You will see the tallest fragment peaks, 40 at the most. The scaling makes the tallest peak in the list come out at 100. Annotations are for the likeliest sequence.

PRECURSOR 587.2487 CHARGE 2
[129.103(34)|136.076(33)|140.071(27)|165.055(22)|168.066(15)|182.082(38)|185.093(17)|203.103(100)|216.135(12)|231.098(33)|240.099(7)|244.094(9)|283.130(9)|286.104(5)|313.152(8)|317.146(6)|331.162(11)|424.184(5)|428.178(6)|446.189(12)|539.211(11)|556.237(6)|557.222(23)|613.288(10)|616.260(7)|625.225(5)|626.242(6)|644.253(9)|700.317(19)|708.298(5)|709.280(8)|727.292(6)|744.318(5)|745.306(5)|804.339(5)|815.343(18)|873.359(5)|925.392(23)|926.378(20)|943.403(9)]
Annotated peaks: 136.08 is imm(Y), 182.08 is y1, 203.10 is a2, 216.14 is int SK, 231.10 is b2, 244.09 is int QD, 283.13 is y2, 331.16 is a3, 446.19 is b8(2+), 613.29 is y5, 700.32 is y6, 804.34 is b7, 815.34 is y7, 873.36 is b8-H2O, 925.39 is y8-H2O, 926.38 is y8-NH3, 943.40 is y8
Proposed peptide: TEQDSKDSTY
How sure: 99%
Monoisotopic mass: 1172.4833 Da
Share of listed intensity explained: 59%
Cleavages seen: 7 of 9
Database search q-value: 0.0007
Measured neutral mass: 1172.483 Da
Order taken from the database: T1-E2, K6-D7

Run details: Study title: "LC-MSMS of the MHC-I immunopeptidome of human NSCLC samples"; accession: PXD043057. Sampled organism(s): Homo sapiens. Sample details: material: lung tumor tissue; clinical group: non-small cell lung carcinoma; extract: MHC class I immunoprecipitation (W6/32), eluted peptides. Prep note: protease digestion skipped. The spectra were recorded on orbitrap.